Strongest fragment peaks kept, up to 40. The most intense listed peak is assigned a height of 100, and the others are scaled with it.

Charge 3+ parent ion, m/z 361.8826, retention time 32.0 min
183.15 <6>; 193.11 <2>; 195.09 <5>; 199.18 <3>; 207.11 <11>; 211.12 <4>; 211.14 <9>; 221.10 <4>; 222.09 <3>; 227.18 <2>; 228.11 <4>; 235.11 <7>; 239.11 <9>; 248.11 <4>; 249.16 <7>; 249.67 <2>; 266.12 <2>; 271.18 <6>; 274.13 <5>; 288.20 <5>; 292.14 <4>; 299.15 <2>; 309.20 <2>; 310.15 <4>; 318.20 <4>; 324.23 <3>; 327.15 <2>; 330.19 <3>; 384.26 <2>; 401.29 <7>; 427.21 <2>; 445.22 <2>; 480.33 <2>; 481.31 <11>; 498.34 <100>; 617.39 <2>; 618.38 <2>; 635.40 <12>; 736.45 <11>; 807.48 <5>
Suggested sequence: IYATHPLLR - 99%
Elemental formula: C51H82N14O12
Precursor error: +2.1 ppm
Explained intensity: 86%
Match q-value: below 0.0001
Order not shown by the fragments: I1-Y2, L8-R9
Ions assigned:
* 288.20 = y2
* 401.29 = y3
* 498.34 = y4
* 249.67 = y4(2+)
* 635.40 = y5
* 318.20 = y5(2+)
* 736.45 = y6
* 807.48 = y7
* 271.18 = y2-17
* 384.26 = y3-17
* 480.33 = y4-18
* 481.31 = y4-17
* 618.38 = y5-17
* 249.16 = a2
* 183.15 = int(PL-28)
* 199.18 = int(LL-28)
* 207.11 = int(YA-28)
* 211.12 = int(TH-28)
* 211.14 = int(PL)
* 221.10 = int(TH-18)
* 227.18 = int(LL)
* 235.11 = int(YA)
* 239.11 = int(TH)
* 292.14 = int(ATH-18)
* 310.15 = int(ATH)
* 324.23 = int(PLL)

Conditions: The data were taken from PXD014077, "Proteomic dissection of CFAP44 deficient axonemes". The sample is from Leishmania mexicana MHOM/GT/2001/U1103. Sample details: strain: MHOM/GT/2001/U1103 Cas9 T7; material: flagellar skeletons (axonemes) of promastigotes; genotype: parental (Cas9 T7); extract: detergent- and salt-insoluble flagellar skeleton fraction. The peptides result from digestion with trypsin. Instrument: Q Exactive; fragmentation: HCD.